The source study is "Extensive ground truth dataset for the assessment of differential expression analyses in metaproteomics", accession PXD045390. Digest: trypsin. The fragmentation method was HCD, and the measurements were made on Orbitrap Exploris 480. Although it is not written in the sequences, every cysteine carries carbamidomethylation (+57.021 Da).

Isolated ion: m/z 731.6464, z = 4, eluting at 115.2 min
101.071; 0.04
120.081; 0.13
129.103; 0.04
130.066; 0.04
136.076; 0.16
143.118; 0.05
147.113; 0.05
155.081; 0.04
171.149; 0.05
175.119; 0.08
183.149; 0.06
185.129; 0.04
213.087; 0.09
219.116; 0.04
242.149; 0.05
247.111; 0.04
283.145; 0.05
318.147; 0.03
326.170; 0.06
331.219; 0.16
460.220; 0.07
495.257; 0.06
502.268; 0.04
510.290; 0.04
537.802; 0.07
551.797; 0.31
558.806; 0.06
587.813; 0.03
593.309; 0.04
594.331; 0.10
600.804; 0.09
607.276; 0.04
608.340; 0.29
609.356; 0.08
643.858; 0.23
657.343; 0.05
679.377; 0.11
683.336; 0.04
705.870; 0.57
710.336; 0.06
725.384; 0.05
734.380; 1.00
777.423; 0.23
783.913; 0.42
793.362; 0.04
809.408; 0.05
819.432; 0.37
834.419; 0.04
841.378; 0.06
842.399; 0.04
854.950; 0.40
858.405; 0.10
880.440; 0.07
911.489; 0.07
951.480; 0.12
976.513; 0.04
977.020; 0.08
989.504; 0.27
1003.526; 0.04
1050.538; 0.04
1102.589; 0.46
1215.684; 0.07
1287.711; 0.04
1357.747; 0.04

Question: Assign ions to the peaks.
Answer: internal GP = 155.081, a2 = 171.149, y1 = 175.119, internal IA = 185.129, internal PD = 213.087, internal AAV = 242.149, internal PDL = 326.170, y2 = 331.219, b10²⁺ = 495.257, internal PDLLA = 510.290, b11²⁺ = 551.797, b6 = 593.309, y11²⁺ = 600.804, b12²⁺ = 608.340, b13²⁺ = 643.858, y12²⁺ = 657.343, b14²⁺ = 679.377, y13²⁺ = 705.870, y14²⁺ = 734.380, b8 = 777.423, y15²⁺ = 783.913, y16²⁺ = 819.432, y7-NH3 = 841.378, y17²⁺ = 854.950, y7 = 858.405, y18²⁺ = 911.489, b10 = 989.504, b11 = 1102.589, b12 = 1215.684, b14 = 1357.747

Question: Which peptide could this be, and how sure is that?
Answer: VVGAHEIAPDLLAAVGPLGTAIPGEEDRR
Confidence: 0.99
Apparently also in the isolation window: M[Oxidation]VAAAPGLSAEQVAAVTADFEK [z=3] - y1 = 147.113, b2 = 247.111, b3 = 318.147, b5 = 460.220, y6 = 710.336, y7 = 809.408, y8 = 880.440, y9 = 951.480